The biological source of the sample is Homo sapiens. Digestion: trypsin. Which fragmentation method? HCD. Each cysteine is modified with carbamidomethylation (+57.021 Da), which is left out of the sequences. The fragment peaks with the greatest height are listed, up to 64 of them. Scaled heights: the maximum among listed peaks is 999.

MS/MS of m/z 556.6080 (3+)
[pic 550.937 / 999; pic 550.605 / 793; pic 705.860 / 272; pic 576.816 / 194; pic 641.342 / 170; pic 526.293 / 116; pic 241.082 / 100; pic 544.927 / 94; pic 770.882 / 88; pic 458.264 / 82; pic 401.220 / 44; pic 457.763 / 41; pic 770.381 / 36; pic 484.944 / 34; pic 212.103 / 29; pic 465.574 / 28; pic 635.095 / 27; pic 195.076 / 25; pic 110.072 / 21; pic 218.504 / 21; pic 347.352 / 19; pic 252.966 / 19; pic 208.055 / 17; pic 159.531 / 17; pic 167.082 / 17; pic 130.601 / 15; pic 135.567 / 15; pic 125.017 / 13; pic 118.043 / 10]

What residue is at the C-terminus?
Arginine, i.e. R.

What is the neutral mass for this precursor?
1666.802 Da, calculated as (m/z − 1.00728) × 3.

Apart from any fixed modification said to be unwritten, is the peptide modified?
No reportable modification.

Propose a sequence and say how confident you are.
QEEETHIRNEQVR
ID confidence: very strong

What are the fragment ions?
mz,ion
401.220,y6++
457.763,y7++
526.293,y8++
576.816,y9++
641.342,y10++
705.860,y11++
770.381,y12++
241.082,b2-NH3
550.605,precursor-H2O+++
550.937,precursor-NH3+++
110.072,immonium H

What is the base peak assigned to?
The ion observed at m/z 550.937 is precursor-NH3+++. It represents the whole peptide after loss of ammonia.

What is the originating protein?
Platelet-activating factor acetylhydrolase (PLA2G7, Q13093), residues 211 to 223.

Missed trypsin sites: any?
Uncut after R8; total 1.

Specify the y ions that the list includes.
y6, y7, y8, y9, y10, y11 and y12.